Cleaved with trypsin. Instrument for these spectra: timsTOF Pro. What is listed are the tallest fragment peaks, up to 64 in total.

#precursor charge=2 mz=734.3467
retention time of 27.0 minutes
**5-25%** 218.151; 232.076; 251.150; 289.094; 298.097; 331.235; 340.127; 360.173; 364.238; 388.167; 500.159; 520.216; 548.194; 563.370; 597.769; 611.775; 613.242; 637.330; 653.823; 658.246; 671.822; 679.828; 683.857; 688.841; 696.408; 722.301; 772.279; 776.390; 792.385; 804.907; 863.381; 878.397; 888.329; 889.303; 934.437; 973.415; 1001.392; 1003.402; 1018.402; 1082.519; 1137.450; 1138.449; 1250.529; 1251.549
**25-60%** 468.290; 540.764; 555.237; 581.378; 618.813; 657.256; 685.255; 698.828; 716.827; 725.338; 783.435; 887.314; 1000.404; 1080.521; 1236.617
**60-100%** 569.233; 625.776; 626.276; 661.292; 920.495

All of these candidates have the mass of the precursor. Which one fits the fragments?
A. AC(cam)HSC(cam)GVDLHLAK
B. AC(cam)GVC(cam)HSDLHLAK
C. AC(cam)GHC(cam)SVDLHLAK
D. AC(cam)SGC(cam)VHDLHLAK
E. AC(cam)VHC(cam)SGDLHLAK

Option B, AC(cam)GVC(cam)HSDLHLAK.

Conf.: confident
Ions assigned: y2 218.15, b2 232.08, internal LH 251.15, b3 289.09, internal C(cam)H 298.10, y3 331.24, internal HSD 340.13, a4 360.17, internal LHL 364.24, b4 388.17, y4 468.29, internal C(cam)HSD 500.16, y9^2 540.76, b5 548.19, b10^2 569.23, y5 581.38, y11^2 618.81, b11^2 625.78, b11^2 iso1 626.28, a6 657.26, b12^2 661.29, b6 685.26, y6 696.41, y12^2 698.83, parent-H2O^2 725.34, b7 772.28, y7 783.44, b8 887.31, y8 920.50, b9 1000.40, y9 1080.52, b10 1137.45, b10 iso1 1138.45, y11 1236.62, b11 1250.53